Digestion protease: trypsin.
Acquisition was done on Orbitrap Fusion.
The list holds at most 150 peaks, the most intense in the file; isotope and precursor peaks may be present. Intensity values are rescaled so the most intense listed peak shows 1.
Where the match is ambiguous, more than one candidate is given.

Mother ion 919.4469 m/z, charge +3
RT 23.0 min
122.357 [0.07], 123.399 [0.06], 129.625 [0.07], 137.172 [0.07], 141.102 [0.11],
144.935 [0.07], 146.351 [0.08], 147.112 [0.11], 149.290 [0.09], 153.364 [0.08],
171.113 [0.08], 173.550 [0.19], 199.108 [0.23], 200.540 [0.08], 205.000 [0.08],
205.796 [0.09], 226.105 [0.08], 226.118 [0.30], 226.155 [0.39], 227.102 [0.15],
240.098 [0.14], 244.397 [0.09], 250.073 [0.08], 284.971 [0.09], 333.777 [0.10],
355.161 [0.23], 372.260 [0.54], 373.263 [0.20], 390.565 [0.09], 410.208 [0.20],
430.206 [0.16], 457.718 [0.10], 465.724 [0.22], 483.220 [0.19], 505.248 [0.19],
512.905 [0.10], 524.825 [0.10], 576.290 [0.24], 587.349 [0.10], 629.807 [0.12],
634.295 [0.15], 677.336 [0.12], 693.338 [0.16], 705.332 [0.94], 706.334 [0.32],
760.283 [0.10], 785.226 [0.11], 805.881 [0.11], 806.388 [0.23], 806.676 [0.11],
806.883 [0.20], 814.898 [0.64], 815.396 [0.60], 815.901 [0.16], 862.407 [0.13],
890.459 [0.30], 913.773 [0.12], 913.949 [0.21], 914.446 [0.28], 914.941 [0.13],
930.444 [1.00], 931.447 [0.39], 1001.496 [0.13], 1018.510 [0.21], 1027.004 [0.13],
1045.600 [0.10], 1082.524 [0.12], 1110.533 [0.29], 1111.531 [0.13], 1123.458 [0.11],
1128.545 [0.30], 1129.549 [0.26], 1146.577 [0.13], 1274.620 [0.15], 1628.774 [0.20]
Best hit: APAQHAEPQPTPEQQQQSSESQPKK
Est. probability: 0.99
PTMs: none; Explained intensity: 76%; Bonds covered: 11 of 24; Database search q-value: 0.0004; Neutral mass: 2755.319 Da; Order not fixed by the main ion series: A1-H5, P8-Q9, P10-T11, P12-Q15, S18-E20, S21-Q22, P23-K24
Peak annotations:
ion	m/z
y1	147.112
y3	372.260
y5	587.349
y8	890.459
y9	1018.510
y10	1146.577
y14	1628.774
y14(2+)	814.898
y16(2+)	913.949
b5	505.248
b6	576.290
b7	705.332
b9	930.444
b9(2+)	465.724
b11	1128.545
b15(2+)	805.881
y9-NH3	1001.496
y12-NH3(2+)	693.338
y14-NH3(2+)	806.388
b11-H2O	1110.533
a2	141.102
a7	677.336
precursor-NH3(3+)	913.773
int PT-CO	171.113
int PT	199.108
int PQ	226.118
int PK	226.155
int EP	227.102
int EPQ	355.161
int PEQQ	483.220
int PAQHAE	634.295
y3 13C	373.263
b7 13C	706.334
y14-NH3(2+) 13C	806.883
y14(2+) 13C	815.396
y14(2+) 13C2	815.901
y16(2+) 13C	914.446
y16(2+) 13C2	914.941
b9 13C	931.447
b11-H2O 13C	1111.531
b11 13C	1129.549